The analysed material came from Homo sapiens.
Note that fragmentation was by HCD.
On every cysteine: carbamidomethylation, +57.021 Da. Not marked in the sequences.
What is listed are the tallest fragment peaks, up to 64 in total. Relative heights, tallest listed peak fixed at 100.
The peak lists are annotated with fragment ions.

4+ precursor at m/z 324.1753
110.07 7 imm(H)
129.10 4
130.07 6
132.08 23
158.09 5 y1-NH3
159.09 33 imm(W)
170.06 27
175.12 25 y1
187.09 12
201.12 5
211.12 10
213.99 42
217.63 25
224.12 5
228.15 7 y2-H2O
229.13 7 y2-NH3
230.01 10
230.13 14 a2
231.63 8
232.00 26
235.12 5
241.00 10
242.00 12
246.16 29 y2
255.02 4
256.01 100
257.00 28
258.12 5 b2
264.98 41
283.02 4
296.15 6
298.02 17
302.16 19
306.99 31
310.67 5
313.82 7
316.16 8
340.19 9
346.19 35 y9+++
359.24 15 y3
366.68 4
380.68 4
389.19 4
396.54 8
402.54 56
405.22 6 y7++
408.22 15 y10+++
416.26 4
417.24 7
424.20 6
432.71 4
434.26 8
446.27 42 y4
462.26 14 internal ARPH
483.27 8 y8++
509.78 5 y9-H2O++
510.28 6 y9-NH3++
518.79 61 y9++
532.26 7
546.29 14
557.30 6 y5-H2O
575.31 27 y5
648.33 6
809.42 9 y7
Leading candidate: AWARPHESLAR (confident)
Calculated monoisotopic mass: 1292.6738 Da
Mass error: -1.3 ppm